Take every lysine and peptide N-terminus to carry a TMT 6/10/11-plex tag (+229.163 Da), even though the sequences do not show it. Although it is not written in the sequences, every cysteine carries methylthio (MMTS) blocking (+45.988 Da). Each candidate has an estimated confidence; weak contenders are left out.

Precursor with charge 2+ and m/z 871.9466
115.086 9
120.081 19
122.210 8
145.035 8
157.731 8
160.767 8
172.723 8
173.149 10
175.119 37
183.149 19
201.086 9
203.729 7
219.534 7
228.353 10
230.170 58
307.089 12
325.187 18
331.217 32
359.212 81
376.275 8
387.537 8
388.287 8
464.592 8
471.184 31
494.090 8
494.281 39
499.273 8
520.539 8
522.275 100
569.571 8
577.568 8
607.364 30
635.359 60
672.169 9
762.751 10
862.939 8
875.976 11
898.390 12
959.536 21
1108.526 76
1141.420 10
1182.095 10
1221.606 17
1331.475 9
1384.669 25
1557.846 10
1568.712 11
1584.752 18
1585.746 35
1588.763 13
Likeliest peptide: EYLPIGGLAEFCR [99%]
Mass error: +3.0 ppm
Cleavages seen: 7 of 12
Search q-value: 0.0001
Neutral mass: 1741.879 Da
Assignments: 120.081: immonium F, 175.119: y1, 201.086: internal-AE, 230.170: cleaved tag, 307.089: y2-NH3, 325.187: internal-PIGG, 331.217: a1, 359.212: b1, 471.184: y3, 494.281: a2, 522.275: b2, 607.364: a3, 635.359: b3, 862.939: parent-H2O++, 898.390: y8, 959.536: b7, 1108.526: y10, 1221.606: y11, 1384.669: y12

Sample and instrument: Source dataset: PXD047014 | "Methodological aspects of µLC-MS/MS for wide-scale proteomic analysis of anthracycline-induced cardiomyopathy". Sample organism: Oryctolagus cuniculus. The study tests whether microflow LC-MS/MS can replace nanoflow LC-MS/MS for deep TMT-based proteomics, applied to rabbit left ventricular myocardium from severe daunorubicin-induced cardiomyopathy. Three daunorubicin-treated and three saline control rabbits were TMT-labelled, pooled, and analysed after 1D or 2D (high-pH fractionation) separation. Experimental condition: strain: New Zealand White; material: left ventricular myocardium; tmt channels: daunorubicin-treated and saline control, 3 animals each. Enzyme: trypsin. How were the spectra acquired? On Q Exactive, using HCD.